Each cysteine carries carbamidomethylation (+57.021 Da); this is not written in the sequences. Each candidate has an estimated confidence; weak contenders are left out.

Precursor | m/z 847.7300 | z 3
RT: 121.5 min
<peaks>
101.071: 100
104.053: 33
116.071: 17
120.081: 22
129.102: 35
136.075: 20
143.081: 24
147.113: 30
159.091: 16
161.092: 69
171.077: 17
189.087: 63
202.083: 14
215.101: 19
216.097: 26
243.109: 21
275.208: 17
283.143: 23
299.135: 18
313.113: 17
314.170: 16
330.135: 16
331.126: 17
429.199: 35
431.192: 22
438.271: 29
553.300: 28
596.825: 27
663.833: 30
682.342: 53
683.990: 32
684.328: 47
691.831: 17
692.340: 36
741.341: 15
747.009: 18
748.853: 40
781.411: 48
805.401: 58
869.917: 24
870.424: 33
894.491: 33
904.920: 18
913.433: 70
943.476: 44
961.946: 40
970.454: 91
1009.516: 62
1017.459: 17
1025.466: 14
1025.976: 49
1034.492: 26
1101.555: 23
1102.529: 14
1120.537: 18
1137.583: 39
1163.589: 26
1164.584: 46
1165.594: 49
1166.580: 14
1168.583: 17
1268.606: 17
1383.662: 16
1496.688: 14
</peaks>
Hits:
* ERTSQNSELNNMQDLVEDYKK | 0.90
PTMs: none | Molecular formula: C104H169N31O41S | Calculated mass: 2540.1813 Da | Mass error: -5.2 ppm | Explained intensity: 65% | Protein: Keratin, type II cytoskeletal 2 epidermal (KRT2, P35908) | Protein positions: 246-266 | Organism: Homo sapiens | Measured neutral mass: 2540.168 Da | Residues the ladder does not order: E1-S4
Fragment ions: [(147.113, "y1"), (275.208, "y2"), (438.271, "y3"), (553.300, "y4"), (682.342, "y5"), (781.411, "y6"), (894.491, "y7"), (1009.516, "y8"), (1137.583, "y9"), (1268.606, "y10"), (691.831, "y11++"), (1496.688, "y12"), (748.853, "y12++"), (805.401, "y13++"), (869.917, "y14++"), (913.433, "y15++"), (970.454, "y16++"), (1034.492, "y17++"), (129.102, "y1-H2O"), (1120.537, "y9-NH3"), (904.920, "y15-NH3++"), (961.946, "y16-NH3++"), (1025.466, "y17-H2O++"), (1025.976, "y17-NH3++"), (161.092, "internal TS-CO"), (171.077, "internal TS-H2O"), (189.087, "internal TS"), (202.083, "internal NS"), (216.097, "internal SQ"), (243.109, "internal QN"), (313.113, "internal NSE-H2O"), (331.126, "internal NSE"), (101.071, "Imm-Q"), (104.053, "Imm-M"), (136.075, "Imm-Y"), (870.424, "y14++ isotope")]

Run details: The sample was prepared from Homo sapiens. Fragmented using HCD.